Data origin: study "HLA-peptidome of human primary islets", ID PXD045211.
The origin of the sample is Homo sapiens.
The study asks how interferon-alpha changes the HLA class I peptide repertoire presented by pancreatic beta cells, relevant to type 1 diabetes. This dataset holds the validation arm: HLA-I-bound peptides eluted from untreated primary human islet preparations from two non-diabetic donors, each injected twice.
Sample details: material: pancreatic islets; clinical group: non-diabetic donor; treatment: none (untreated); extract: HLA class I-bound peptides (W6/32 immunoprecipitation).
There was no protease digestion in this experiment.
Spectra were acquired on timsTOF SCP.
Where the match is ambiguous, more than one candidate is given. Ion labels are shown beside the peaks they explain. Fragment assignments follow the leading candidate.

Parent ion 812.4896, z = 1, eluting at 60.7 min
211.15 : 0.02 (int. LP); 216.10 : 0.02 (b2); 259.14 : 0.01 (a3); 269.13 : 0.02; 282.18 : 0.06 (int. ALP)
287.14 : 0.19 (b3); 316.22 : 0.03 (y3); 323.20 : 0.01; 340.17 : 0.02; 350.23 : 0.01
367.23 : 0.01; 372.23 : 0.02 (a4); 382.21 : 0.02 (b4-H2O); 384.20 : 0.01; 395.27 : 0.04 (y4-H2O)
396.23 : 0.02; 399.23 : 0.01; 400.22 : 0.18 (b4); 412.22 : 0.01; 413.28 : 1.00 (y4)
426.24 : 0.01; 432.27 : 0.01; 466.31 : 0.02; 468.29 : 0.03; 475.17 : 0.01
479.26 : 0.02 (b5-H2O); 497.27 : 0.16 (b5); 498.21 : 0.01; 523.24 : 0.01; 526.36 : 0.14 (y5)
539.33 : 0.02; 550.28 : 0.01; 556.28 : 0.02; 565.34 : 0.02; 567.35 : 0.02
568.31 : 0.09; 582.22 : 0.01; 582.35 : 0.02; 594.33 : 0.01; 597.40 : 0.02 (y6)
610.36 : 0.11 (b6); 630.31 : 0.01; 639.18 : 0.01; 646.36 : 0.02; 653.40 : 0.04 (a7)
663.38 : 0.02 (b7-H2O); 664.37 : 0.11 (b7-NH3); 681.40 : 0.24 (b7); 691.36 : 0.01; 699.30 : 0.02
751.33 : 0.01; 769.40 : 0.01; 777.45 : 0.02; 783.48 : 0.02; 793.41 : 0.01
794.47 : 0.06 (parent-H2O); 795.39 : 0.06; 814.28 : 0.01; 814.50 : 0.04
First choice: NTALPLAL
Confidence in the match: confident, 99%
Mods: none | Elemental formula: C37H65N9O11 | Theoretical neutral mass: 811.4804 Da | Precursor mass error: +2.4 ppm | Backbone bonds with an ion: 6 of 7 | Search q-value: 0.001 | From protein: AP-5 complex subunit zeta-1 (AP5Z1, O43299) | Location: 784-791 | Species: Homo sapiens | Measured neutral mass: 811.482 Da | Stretches of unproven order: N1-T2